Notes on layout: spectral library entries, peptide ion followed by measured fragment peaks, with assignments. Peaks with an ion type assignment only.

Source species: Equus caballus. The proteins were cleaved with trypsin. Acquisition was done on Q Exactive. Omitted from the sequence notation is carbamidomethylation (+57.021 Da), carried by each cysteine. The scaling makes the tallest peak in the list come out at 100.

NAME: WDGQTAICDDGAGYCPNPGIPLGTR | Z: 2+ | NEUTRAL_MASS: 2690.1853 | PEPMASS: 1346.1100
159.091 : 7 = Imm-W
175.118 : 3 = y1
302.113 : 3 = b2
333.187 : 10 = y3
459.196 : 2 = a4
487.193 : 2 = b4
543.323 : 100 = y5
659.278 : 3 = b6
772.357 : 3 = b7
810.479 : 30 = y8
1021.576 : 27 = y10
1181.598 : 10 = y11
1401.685 : 10 = y13
1472.717 : 4 = y14
1529.736 : 7 = y15
1919.812 : 4 = y18
1920.824 : 6 = y18 iso1
Match probability: 90%

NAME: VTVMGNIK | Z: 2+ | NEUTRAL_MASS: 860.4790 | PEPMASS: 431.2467
104.053 : 9 = Imm-M
129.102 : 12 = y1-H2O
130.086 : 6 = y1-NH3
147.112 : 14 = y1
172.071 : 10 = internal GN
173.128 : 100 = a2
183.112 : 30 = b2-H2O
189.068 : 4 = internal MG
200.139 : 6 = internal NI-CO
201.123 : 42 = b2
203.120 : 12 = internal VM-CO
228.133 : 2 = internal NI
231.115 : 10 = internal VM
242.185 : 2 = y2-H2O
260.196 : 14 = y2
282.180 : 10 = b3-H2O
285.154 : 6 = internal GNI
288.136 : 3 = internal VMG
303.111 : 37 = internal MGN
357.212 : 4 = y3-NH3
374.238 : 8 = y3
402.179 : 14 = internal VMGN
414.232 : 6 = y4-NH3
416.194 : 10 = internal MGNI
470.241 : 4 = b5-H2O
545.272 : 3 = y5-NH3
562.299 : 63 = y5
644.343 : 2 = y6-NH3
661.367 : 49 = y6
744.403 : 2 = y7-H2O
745.393 : 1 = y7-NH3
762.414 : 29 = y7
Match probability: 99%

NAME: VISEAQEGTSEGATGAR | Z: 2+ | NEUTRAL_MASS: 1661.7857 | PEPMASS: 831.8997
185.165 : 36 = a2
213.160 : 35 = b2
288.119 : 30 = internal SEA
300.191 : 29 = b3
404.226 : 34 = y4
717.317 : 29 = y15-NH3^2
822.894 : 30 = p-H2O^2
849.407 : 33 = y9
906.428 : 100 = y10
1035.464 : 51 = y11
1163.538 : 40 = y12
1234.578 : 28 = y13
Match probability: 99%

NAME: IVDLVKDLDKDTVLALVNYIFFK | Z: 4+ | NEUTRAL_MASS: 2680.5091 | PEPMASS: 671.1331
120.080 : 20 = Imm-F
129.102 : 18 = y1-H2O
130.086 : 13 = y1-NH3
136.075 : 33 = Imm-Y
147.112 : 25 = y1
157.133 : 14 = internal LA-CO
185.128 : 13 = internal LA
185.164 : 77 = a2
201.122 : 16 = internal TV
213.159 : 38 = b2
214.118 : 13 = internal VN
229.117 : 11 = internal DL
250.117 : 12 = internal NY-CO
261.158 : 9 = internal IF
277.154 : 3 = y2-NH3
278.112 : 14 = internal NY
294.180 : 44 = y2
298.211 : 4 = internal LAL
328.185 : 39 = b3
377.180 : 8 = internal VNY
391.196 : 24 = internal NYI
413.273 : 7 = a4
427.253 : 9 = internal VDLV
441.245 : 47 = y3
441.270 : 12 = b4
490.262 : 4 = internal LVNY
538.261 : 4 = internal NYIF
540.337 : 16 = b5
554.331 : 28 = y4
717.392 : 32 = y5
783.455 : 4 = b7
814.410 : 11 = y6-NH3
819.964 : 7 = b15^2
820.464 : 10 = b15^2 iso1
831.436 : 100 = y6
896.539 : 8 = b8
913.475 : 7 = y7-NH3
930.506 : 48 = y7
1011.562 : 12 = b9
1043.587 : 18 = y8
1114.625 : 18 = y9
Match probability: 99%

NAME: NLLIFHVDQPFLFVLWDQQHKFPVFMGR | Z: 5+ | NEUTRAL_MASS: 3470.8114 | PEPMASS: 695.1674
101.071 : 6 = Imm-Q
110.071 : 8 = Imm-H
120.080 : 73 = Imm-F
159.091 : 17 = Imm-W
175.118 : 2 = y1
199.180 : 7 = internal LL-CO
200.138 : 100 = a2
217.133 : 19 = internal PF-CO
219.148 : 11 = internal FV-CO
227.174 : 3 = internal LL
228.133 : 31 = b2
232.139 : 6 = y2
233.164 : 7 = internal IF-CO
245.126 : 10 = internal PF
247.143 : 10 = internal FV
261.158 : 11 = internal IF
285.134 : 3 = internal FH
324.190 : 2 = b3-NH3
341.217 : 14 = b3
358.210 : 6 = internal PFL
360.226 : 6 = internal LFV
363.179 : 6 = y3
510.246 : 13 = y4
609.314 : 3 = y5
662.853 : 3 = b11^2
679.345 : 7 = y11-NH3^2
687.854 : 6 = y11^2
706.369 : 33 = y6
745.369 : 14 = y12^2
838.408 : 30 = y13^2
853.446 : 35 = y7
894.949 : 21 = y14^2
895.452 : 26 = y14^2 iso1
944.481 : 11 = y15^2
944.987 : 14 = y15^2 iso1
981.532 : 11 = y8
1018.020 : 20 = y16^2
1074.553 : 8 = y17^2
1080.576 : 9 = b9
1118.584 : 8 = y9
Match probability: 99%